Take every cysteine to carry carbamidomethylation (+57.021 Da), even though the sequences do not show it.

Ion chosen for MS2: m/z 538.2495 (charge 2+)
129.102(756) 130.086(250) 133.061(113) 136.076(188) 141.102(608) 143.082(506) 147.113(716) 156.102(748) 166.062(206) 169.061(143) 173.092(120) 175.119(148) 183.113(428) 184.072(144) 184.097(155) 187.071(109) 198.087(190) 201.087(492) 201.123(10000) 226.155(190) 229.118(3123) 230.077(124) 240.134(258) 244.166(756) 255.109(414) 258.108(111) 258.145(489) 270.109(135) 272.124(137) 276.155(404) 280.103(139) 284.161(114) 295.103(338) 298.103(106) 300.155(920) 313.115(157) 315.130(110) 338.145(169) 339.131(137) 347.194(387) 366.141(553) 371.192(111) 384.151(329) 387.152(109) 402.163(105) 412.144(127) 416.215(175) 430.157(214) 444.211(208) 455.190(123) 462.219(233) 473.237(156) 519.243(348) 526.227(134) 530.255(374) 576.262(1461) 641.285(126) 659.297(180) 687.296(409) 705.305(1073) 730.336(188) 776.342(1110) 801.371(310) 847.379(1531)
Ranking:
1) DIAAEGGS[Formyl]AEK, probability 90%
Monoisotopic mass: 1074.4829 Da
Intensity explained: 74%
Neutral mass: 1074.484 Da
Order not fixed by the main ion series: D1-I2
Ions assigned:
129.102 y1-H2O
130.086 y1-NH3
143.082 int AA
147.113 y1
169.061 int EG-H2O
173.092 int AE-CO
187.071 int EG
201.087 int AE
201.123 a2
229.118 b2
230.077 int GGS[Formyl]
258.108 int AEG
258.145 y2-H2O
272.124 int AAE
276.155 y2
300.155 b3
315.130 int AEGG
347.194 y3
371.192 b4
444.211 y4-H2O
462.219 y4
519.243 y5
576.262 y6
687.296 y7-H2O
705.305 y7
776.342 y8
847.379 y9

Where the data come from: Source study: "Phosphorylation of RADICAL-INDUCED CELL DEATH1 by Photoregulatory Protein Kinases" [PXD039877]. In terms of species, the sample is from Arabidopsis thaliana. The study asks which kinases phosphorylate the plant transcriptional co-regulator RCD1 and where. Recombinant GST-RCD1 was phosphorylated in vitro by each of four photoregulatory protein kinases (PPK1-4) or left without kinase, and phosphopeptides were mapped by LC-MS/MS; an in vivo immunoprecipitate of RCD1 from Arabidopsis was also analysed. Experimental condition: material: recombinant GST-RCD1 protein; treatment: in vitro kinase assay with GST-PPK3; extract: TiO2 phosphopeptide enrichment. Protease used: trypsin. The instrument in this experiment was Q Exactive HF; ions were fragmented by HCD.